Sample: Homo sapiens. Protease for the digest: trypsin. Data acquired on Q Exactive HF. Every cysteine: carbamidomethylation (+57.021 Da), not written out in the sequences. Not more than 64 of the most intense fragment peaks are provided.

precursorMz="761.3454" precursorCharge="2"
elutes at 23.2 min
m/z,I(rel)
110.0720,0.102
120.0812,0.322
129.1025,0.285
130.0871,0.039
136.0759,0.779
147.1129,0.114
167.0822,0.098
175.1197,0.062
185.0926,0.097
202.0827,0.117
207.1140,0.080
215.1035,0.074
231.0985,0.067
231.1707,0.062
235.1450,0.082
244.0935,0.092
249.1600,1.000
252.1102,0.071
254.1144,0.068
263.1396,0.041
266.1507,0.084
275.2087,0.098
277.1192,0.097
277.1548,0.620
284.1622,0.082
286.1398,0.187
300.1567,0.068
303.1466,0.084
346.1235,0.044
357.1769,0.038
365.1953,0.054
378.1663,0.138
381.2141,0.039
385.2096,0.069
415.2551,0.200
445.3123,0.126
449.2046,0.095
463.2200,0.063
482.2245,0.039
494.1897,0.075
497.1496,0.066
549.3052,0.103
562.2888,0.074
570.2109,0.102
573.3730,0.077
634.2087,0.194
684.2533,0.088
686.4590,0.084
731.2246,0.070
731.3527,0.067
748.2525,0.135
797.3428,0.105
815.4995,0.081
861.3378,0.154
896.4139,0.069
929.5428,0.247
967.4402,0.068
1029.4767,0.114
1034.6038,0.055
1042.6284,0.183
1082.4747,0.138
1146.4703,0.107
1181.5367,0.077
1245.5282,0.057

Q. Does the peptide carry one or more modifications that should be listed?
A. Yes, oxidation on M10.

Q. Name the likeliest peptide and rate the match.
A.
1. IYVDAVINHM(ox)CGN	high

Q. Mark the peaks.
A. {"a2": 249.1600, "immonium Y": 136.0759, "b2": 277.1548, "y5": 634.2087, "VDA internal": 286.1398, "y7": 861.3378, "YVD internal": 378.1663, "y10-CH4SO": 1082.4747, "y6": 748.2525, "y10": 1146.4703, "y7-CH4SO": 797.3428, "immonium H": 110.0720, "y5-CH4SO": 570.2109, "YVDA internal": 449.2046, "y6-CH4SO": 684.2533, "y11-CH4SO": 1181.5367, "b5": 562.2888, "y6-NH3": 731.2246, "VDAV internal": 385.2096, "y9-CH4SO": 967.4402, "y4": 497.1496, "y11": 1245.5282, "INH internal": 365.1953}